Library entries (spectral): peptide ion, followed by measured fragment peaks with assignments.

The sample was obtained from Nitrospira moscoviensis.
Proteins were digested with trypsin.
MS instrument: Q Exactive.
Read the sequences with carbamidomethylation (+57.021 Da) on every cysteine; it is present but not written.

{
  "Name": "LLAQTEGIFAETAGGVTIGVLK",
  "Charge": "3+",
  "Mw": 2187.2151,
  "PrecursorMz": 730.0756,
  "msms": [[173.091,0.197],[183.114,0.145],[191.116,0.199],[199.180,0.699,"a2"],[200.102,0.128],[200.138,0.293],[201.086,0.266],[201.122,0.143],[204.134,0.133],[205.099,0.119],[213.086,0.239],[215.139,0.170],[217.133,0.604],[219.111,0.253],[221.725,0.138],[226.154,0.426],[227.174,0.446,"b2"],[234.123,0.130],[234.143,0.198],[242.149,0.189],[244.167,0.122],[245.128,0.271],[260.196,0.361,"y2"],[270.107,0.223,"internal TEG-H2O"],[270.180,0.169,"internal IGV"],[272.158,0.179,"internal TIG"],[276.135,0.131],[284.122,0.234,"internal AET-H2O"],[288.119,0.201,"internal TEG"],[291.165,0.128],[297.153,0.158],[302.131,0.143,"internal AET"],[310.211,0.141],[313.184,0.209,"internal LAQ"],[322.834,0.110],[328.221,0.146],[348.156,0.141,"internal FAE"],[359.264,0.144,"y3"],[375.202,0.112],[416.285,0.409,"y4"],[430.195,0.145],[459.288,0.699],[529.366,0.181,"y5"],[533.657,0.126],[534.032,0.132],[598.140,0.138],[630.417,0.376,"y6"],[713.374,0.186,"b7"],[786.389,0.226],[786.522,0.211],[787.508,0.192],[826.460,0.262,"b8"],[827.477,0.144],[828.474,0.154],[843.527,1.000,"y9"],[861.921,0.142],[914.565,0.281,"y10"],[915.557,0.209],[946.532,0.141],[973.518,0.154,"b9"],[1015.607,0.198,"y11"],[1881.659,0.154]]
}
Confidence in the match: 0.99

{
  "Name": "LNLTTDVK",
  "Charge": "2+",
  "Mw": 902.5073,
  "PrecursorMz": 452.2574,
  "msms": [[70.065,0.150],[72.081,0.310,"Imm-V"],[74.060,0.047,"Imm-T"],[84.045,0.037],[84.081,0.147,"Imm-K-NH3"],[86.097,1.000,"Imm-L/I"],[102.055,0.022],[104.053,0.032],[110.071,0.066],[112.087,0.050],[115.087,0.021],[116.070,0.033],[119.049,0.060],[120.080,0.626],[129.102,0.324,"y1-H2O"],[130.086,0.070,"y1-NH3"],[131.118,0.028],[136.076,0.047],[143.118,0.029],[147.112,0.147,"y1"],[155.082,0.033],[157.132,0.022],[158.092,0.024],[171.112,0.039],[175.118,0.071],[183.112,0.082],[185.164,0.045],[197.128,0.027],[200.139,0.057,"a2"],[211.107,0.056,"b2-NH3"],[213.032,0.042],[213.086,0.025],[215.139,0.038],[219.148,0.586],[219.168,0.034],[222.144,0.031],[228.133,0.156,"b2"],[246.180,0.150,"y2"],[247.143,0.168],[262.150,0.027],[270.107,0.057],[272.174,0.030],[275.207,0.110],[296.198,0.033],[338.802,0.024],[341.180,0.071],[361.210,0.031,"y3"],[366.358,0.024],[383.188,0.032],[398.202,0.070],[414.200,0.045],[434.206,0.031],[462.250,0.046,"y4"],[487.283,0.056],[537.751,0.031],[544.307,0.194],[563.299,0.081,"y5"],[563.378,0.022],[639.376,0.023],[657.390,0.226],[658.384,0.057,"y6-H2O"],[676.379,0.064,"y6"],[677.392,0.023],[790.423,0.043,"y7"]]
}
Confidence in the match: 0.99

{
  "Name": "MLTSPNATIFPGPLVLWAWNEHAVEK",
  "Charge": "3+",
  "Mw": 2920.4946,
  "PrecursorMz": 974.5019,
  "msms": [[211.143,0.150,"internal PL"],[212.102,0.410,"internal PN"],[215.139,0.147,"internal LT"],[217.136,1.000,"a2"],[245.130,0.565,"b2"],[252.134,0.120,"internal PGP"],[258.144,0.197,"y2-H2O"],[268.165,0.131,"internal GPL"],[269.124,0.105],[276.155,0.200,"y2"],[283.139,0.563,"internal PNA"],[310.211,0.104,"internal PLV"],[328.167,0.261,"b3-H2O"],[337.221,0.372],[346.178,0.201,"b3"],[349.149,0.139],[365.217,0.445,"internal PGPL"],[366.176,0.397],[375.223,0.126,"y3"],[384.185,0.312,"internal PNAT"],[415.196,0.172,"b4-H2O"],[435.234,0.532],[436.292,0.218],[446.259,0.156,"y4"],[453.209,0.110],[464.286,0.446,"internal PGPLV"],[479.259,0.235],[497.270,0.118,"internal PNATI"],[502.249,0.462],[577.369,0.281,"internal PGPLVL"],[583.313,0.278,"y5"],[626.328,0.119],[638.260,0.128],[644.341,0.137,"internal PNATIF"],[712.363,0.117,"y6"],[737.332,0.103],[771.455,0.139],[808.375,0.111],[826.400,0.231,"y7"],[884.541,0.186],[911.456,0.124,"b9-H2O"],[923.481,0.343,"y16^2"],[937.418,0.125],[955.421,0.142],[997.014,0.191,"y17^2"],[999.574,0.122],[1012.480,0.446,"y8"],[1058.541,0.126],[1076.548,0.128,"b10"],[1083.518,0.533,"y9"],[1216.651,0.145],[1230.614,0.121,"b12"],[1233.647,0.119],[1243.678,0.114],[1247.522,0.203],[1269.596,0.598,"y10"],[1329.719,0.189],[1334.705,0.157],[1344.727,0.273],[1382.680,0.487,"y11"],[1443.787,0.116],[1481.752,0.132,"y12"],[1845.953,0.456,"y16"],[1994.026,0.154]]
}
Confidence in the match: 0.99

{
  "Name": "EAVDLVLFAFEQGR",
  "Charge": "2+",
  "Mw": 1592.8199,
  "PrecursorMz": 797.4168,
  "msms": [[110.071,0.315],[120.080,1.000,"Imm-F"],[129.102,0.205],[130.064,0.143],[136.075,0.443],[147.112,0.101],[155.081,0.271],[158.091,0.139,"y1-NH3"],[159.091,0.187],[169.132,0.089],[172.071,0.135],[173.092,0.233,"a2"],[175.118,0.500,"y1"],[183.075,0.107,"b2-H2O"],[183.148,0.184],[185.127,0.099],[185.165,0.164,"internal LV-CO"],[186.086,0.139,"internal QG"],[201.086,0.290,"b2"],[201.122,0.182,"internal DL-CO"],[211.143,0.143],[213.159,0.103,"internal LV"],[215.102,0.125,"internal VD"],[229.116,0.194,"internal DL"],[244.091,0.084],[244.164,0.123],[254.149,0.253],[261.089,0.089],[274.118,0.130],[282.145,0.118,"b3-H2O"],[286.141,0.137,"internal AVD"],[292.128,0.083],[300.155,0.126,"b3"],[328.184,0.167,"internal VDL"],[330.111,0.119],[353.218,0.146],[360.198,0.171,"y3"],[369.176,0.101],[385.152,0.096],[397.170,0.295,"b4-H2O"],[399.223,0.096,"internal AVDL"],[415.182,0.120,"b4"],[429.197,0.138],[483.251,0.107],[486.304,0.128],[488.255,0.156],[489.247,0.124,"y4"],[510.254,0.123,"b5-H2O"],[528.268,0.135,"b5"],[636.309,0.256,"y5"],[657.388,0.083],[692.344,0.302],[703.376,0.094],[707.341,0.350,"y6"],[763.378,0.094],[818.396,0.103],[854.414,0.608,"y7"],[877.431,0.137],[931.478,0.090],[967.495,0.805,"y8"],[1005.479,0.119],[1066.564,0.374,"y9"],[1179.652,0.094,"y10"],[1294.673,0.175,"y11"]]
}
Confidence in the match: 0.99

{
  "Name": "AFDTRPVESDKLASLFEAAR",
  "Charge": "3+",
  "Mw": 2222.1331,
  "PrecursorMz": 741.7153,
  "msms": [[153.597,0.071],[158.093,0.066,"y1-NH3"],[167.054,0.140],[175.118,0.284,"y1"],[185.164,0.096],[191.117,0.271,"a2"],[209.058,0.086],[219.112,0.103,"b2"],[221.696,0.060],[225.043,0.067],[226.117,0.112],[239.093,0.091],[272.620,0.055],[280.078,0.054],[299.060,0.501],[317.193,0.135,"y3"],[344.974,0.070],[359.027,0.239],[415.038,0.091],[446.233,0.100,"y4"],[470.031,0.057],[470.386,0.088],[504.780,0.097],[513.785,0.087],[583.322,0.061],[591.290,0.164,"b5"],[593.301,0.321,"y5"],[666.345,0.068],[671.343,0.225,"b12-H2O^2"],[680.347,0.197,"b12^2"],[684.335,0.073],[706.382,0.196,"y6"],[733.391,0.078],[785.375,0.096],[787.401,0.102,"b7"],[793.418,0.540,"y7"],[802.417,0.059],[864.452,1.000,"y8"],[916.453,0.206,"b8"],[917.442,0.075],[977.533,0.404,"y9"],[1003.493,0.071,"b9"],[1028.502,0.099],[1118.512,0.317,"b10"],[1135.527,0.189],[1246.609,0.088,"b11"],[1483.188,0.062],[1881.537,0.107],[2275.954,0.073]]
}
Confidence in the match: 0.99

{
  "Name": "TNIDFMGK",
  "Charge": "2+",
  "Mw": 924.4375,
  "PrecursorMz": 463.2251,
  "msms": [[70.066,0.133],[72.081,0.163],[73.047,0.073],[74.060,0.424,"a1"],[84.045,0.152],[84.081,0.146,"Imm-K-NH3"],[86.097,0.607,"Imm-L/I"],[87.056,0.028,"Imm-N"],[91.057,0.345],[96.939,0.033],[101.071,0.052],[104.053,0.039,"Imm-M"],[110.071,0.119],[113.035,0.043],[120.080,0.155,"Imm-F"],[129.065,0.132],[129.102,0.180,"y1-H2O"],[130.065,0.127],[130.086,0.108,"y1-NH3"],[136.075,0.292],[147.112,0.129,"y1"],[149.044,0.063],[159.091,0.117],[167.055,0.265],[168.055,0.033],[171.076,0.061],[172.071,0.048],[175.118,0.099],[181.060,0.045],[186.123,0.058,"y2-H2O"],[187.143,0.030],[188.102,0.034,"a2"],[196.143,0.042],[197.127,0.038],[198.086,0.038,"b2-H2O"],[199.070,0.037,"b2-NH3"],[200.139,0.050],[204.134,0.274,"y2"],[216.097,0.197,"b2"],[217.080,0.028],[223.063,0.144],[225.042,0.079],[229.117,0.045],[235.105,0.031],[249.158,0.112],[263.101,0.048],[277.153,0.045],[284.159,0.075],[285.099,0.048],[288.202,0.037],[299.062,0.026],[335.174,0.100,"y3"],[341.015,0.051],[355.158,0.039],[359.027,1.000],[361.024,0.167],[376.182,0.031,"internal IDF"],[404.218,0.029],[429.088,0.115],[482.241,0.101,"y4"],[517.305,0.043],[597.266,0.097,"y5"],[648.346,0.148],[710.346,0.067,"y6"]]
}
Confidence in the match: 0.99